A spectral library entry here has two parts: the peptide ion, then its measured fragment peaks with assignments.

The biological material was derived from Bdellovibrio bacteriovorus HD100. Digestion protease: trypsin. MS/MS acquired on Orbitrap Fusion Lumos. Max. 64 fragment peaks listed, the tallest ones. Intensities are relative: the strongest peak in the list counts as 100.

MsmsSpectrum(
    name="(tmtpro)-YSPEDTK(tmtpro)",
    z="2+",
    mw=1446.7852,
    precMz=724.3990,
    peakList=[(1291.668,100),(1288.658,95),(1293.676,76),(226.822,69),(468.278,68,"b1"),(1287.660,66),(552.367,64,"y2"),(897.433,47),(981.526,47),(894.492,44,"y5 isotope"),(555.310,44,"b2"),(893.487,43,"y5"),(692.855,34),(440.282,31,"a1"),(896.432,29,"b5"),(305.214,27,"cleaved tag"),(451.317,25,"y1"),(980.519,25,"y6"),(1290.667,22),(667.395,19,"y3"),(715.896,17),(1219.633,17),(1286.658,16),(230.170,16),(1270.643,16),(233.180,14),(1144.589,13),(782.409,10),(998.480,10),(733.355,9),(745.298,8),(997.476,7,"b6"),(821.396,7),(781.405,7,"b4"),(528.314,7),(527.314,6,"a2"),(1062.515,6),(737.372,6),(388.286,6),(949.805,6),(476.970,6),(692.355,5),(823.393,5),(1188.275,5),(426.786,5),(316.171,5),(232.177,4),(409.191,4)]
)
P(correct): 98%

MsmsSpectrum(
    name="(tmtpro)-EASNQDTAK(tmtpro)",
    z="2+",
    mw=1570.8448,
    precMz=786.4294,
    peakList=[(1416.733,100),(1414.726,72),(1411.715,63),(949.454,50,"b6"),(434.257,48,"b1"),(623.405,46,"y3"),(1410.718,43),(451.320,38,"y1"),(777.917,26,"p-NH3++"),(1121.536,25,"b8"),(1138.601,24,"y8"),(505.294,23,"b2"),(738.431,19,"y4"),(230.170,19),(1050.503,18,"b7"),(777.425,18,"p-H2O++"),(522.357,17,"y2"),(1399.714,17),(1067.566,17,"y7"),(1342.687,17),(834.427,16,"b5"),(706.369,15,"b4"),(592.326,14,"b3"),(1267.642,13),(226.816,12),(1393.707,12),(305.214,12,"cleaved tag"),(1398.716,12),(980.533,11,"y6"),(1397.703,10),(406.263,10,"a1"),(866.492,9,"y5"),(1396.712,7),(1139.554,7),(1339.675,6),(233.180,6),(1394.692,5),(388.287,5),(226.832,5),(1409.727,5),(1032.490,4,"b7-H2O"),(477.299,4,"a2"),(806.432,4,"a5"),(932.431,4,"b6-NH3"),(1103.527,4,"b8-H2O"),(723.395,4),(678.375,4,"a4"),(1392.709,3),(232.176,3),(849.468,3,"y5-NH3"),(1261.620,3),(1257.595,3),(1187.579,3),(1249.618,3),(1382.698,3),(1185.562,3),(764.415,3),(1093.545,2,"a8"),(609.351,2),(983.480,2),(1120.596,2,"y8-H2O"),(1006.485,2),(913.444,2),(981.473,2)]
)
P(correct): 99%

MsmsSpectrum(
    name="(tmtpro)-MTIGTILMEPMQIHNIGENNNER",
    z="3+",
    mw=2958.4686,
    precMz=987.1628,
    peakList=[(1196.537,100,"y10"),(808.454,95,"b5"),(921.537,92,"b6"),(1059.478,89,"y9"),(832.352,87,"y7"),(1034.621,73,"b7"),(1665.772,63,"y14"),(1294.705,63,"b9"),(452.267,55),(357.158,53,"int PMQ"),(955.570,46),(945.436,45,"y8"),(790.443,43,"b5-H2O"),(833.386,42,"y14++"),(1309.621,35,"y11"),(461.272,35),(517.815,34),(650.385,33,"b3"),(598.772,30,"y10++"),(537.301,30,"b2"),(1165.662,29,"b8"),(707.407,28,"b4"),(436.254,26,"b1"),(646.288,25,"y5"),(395.725,22),(903.527,21,"b6-H2O"),(404.731,21),(110.071,18,"imm(H)"),(1437.679,14,"y12"),(175.118,14,"y1"),(1042.450,13,"y9-NH3"),(1179.511,12,"y10-NH3"),(1925.854,12,"y16"),(1794.814,12,"y15"),(1648.749,11,"y14-NH3"),(226.818,10),(229.100,10,"int PM"),(824.877,10,"y14-NH3++"),(470.242,9,"int PMQI"),(1568.719,9,"y13"),(246.126,9),(775.330,9,"y6"),(721.342,9,"int PMQIHN"),(365.192,9,"int IHN"),(583.334,8),(252.108,8,"int HN"),(1008.023,8,"b15++"),(201.105,8,"int PM-CO"),(893.544,8,"a6"),(532.245,7,"y4"),(261.090,7,"int ME"),(764.424,7),(590.261,7,"y10-NH3++"),(834.405,7),(390.734,7),(607.300,7,"int PMQIH"),(1420.654,6,"y12-NH3"),(710.834,6,"y12-NH3++"),(877.514,6),(1207.505,6),(374.173,6,"int LME"),(438.271,6),(780.458,6,"a5"),(2038.938,6,"y17")]
)
P(correct): 99%